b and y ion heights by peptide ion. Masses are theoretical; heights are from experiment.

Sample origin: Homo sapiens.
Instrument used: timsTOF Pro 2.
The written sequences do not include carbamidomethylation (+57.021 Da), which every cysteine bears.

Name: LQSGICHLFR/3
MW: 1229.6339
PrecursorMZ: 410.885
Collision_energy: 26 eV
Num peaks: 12
286.6688 347 y4++
322.1874 313 y2+
366.6841 483 y5++
386.2034 508 b4+
435.2714 728 y3+
455.2342 262 b8++
495.2529 423 y8++
572.3303 999 y4+
732.3610 898 y5+
845.4451 347 y6+
902.4665 406 y7+
989.4985 195 y8+

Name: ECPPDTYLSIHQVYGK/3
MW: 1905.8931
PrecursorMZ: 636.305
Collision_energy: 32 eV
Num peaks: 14
290.0805 546 b2+
367.1976 578 y3+
466.2534 921 y8++
466.2660 156 y4+
594.3246 453 y5+
712.3644 749 y12++
731.3835 999 y6+
760.8908 671 y13++
809.4172 156 y14++
844.4676 437 y7+
931.4996 749 y8+
1044.5836 312 y9+
1207.6470 406 y10+
1308.6947 312 y11+

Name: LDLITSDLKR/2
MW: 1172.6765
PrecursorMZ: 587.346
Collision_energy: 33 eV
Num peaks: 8
342.2024 400 b3+
416.2980 385 y3+
455.2864 143 b4+
531.3250 970 y4+
618.3569 599 y5+
719.4046 999 y6+
832.4887 500 y7+
945.5728 357 y8+

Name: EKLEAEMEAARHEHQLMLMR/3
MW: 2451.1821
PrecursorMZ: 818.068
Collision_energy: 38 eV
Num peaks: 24
371.2289 999 b3+
464.7464 527 y7++
500.2715 240 b4+
571.3086 333 b5+
597.7972 92 y9++
663.3680 435 y5+
700.3512 194 b6+
711.3663 444 y11++
746.8848 102 y12++
762.8592 777 b13++
791.4266 453 y6+
811.4061 721 y13++
831.3887 213 b14++
831.3917 500 b7+
876.9264 416 y14++
928.4855 435 y7+
941.4477 638 y15++
976.9662 684 y16++
1031.4714 102 b9+
1041.4875 518 y17++
1057.5281 92 y8+
1098.0295 740 y18++
1139.5425 222 b19++
1194.5870 426 y9+

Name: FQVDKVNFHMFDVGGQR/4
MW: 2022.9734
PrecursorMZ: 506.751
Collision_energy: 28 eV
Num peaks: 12
360.1990 696 y3+
375.2027 213 b3+
417.2205 999 y4+
516.2889 367 y5+
523.7454 548 y9++
623.8055 155 b10++
631.3158 251 y6+
703.8353 316 y12++
778.3842 258 y7+
825.3963 490 y14++
909.4247 400 y8+
1193.5520 64 y10+

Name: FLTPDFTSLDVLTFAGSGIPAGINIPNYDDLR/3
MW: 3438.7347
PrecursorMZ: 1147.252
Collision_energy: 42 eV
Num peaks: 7
729.3728 370 y13++
822.4033 424 b7+
892.4159 479 y7+
1005.5000 383 y8+
1022.5193 192 b9+
1232.6270 999 y10+
1457.7383 520 y13+

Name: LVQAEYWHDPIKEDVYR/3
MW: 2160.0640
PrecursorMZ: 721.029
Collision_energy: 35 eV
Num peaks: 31
213.1598 168 b2+
338.1823 104 y2+
341.2183 503 b3+
405.2112 695 y6++
412.2554 224 b4+
437.2507 280 y3+
510.2797 767 y8++
541.2980 80 b5+
552.2776 344 y4+
567.7931 376 y9++
571.7669 416 b9++
636.3226 887 y10++
681.3203 408 y5+
704.3614 216 b6+
729.3622 272 y11++
809.4152 88 y6+
810.8939 352 y12++
862.9175 519 b14++
875.4152 344 y13++
890.4407 368 b7+
910.9338 999 y14++
912.4518 416 b15++
922.4993 104 y7+
974.9630 456 y15++
1019.5520 567 y8+
1024.4972 368 y16++
1134.5790 176 y9+
1142.5265 80 b9+
1271.6378 96 y10+
1352.6633 216 b11+
1457.7172 96 y11+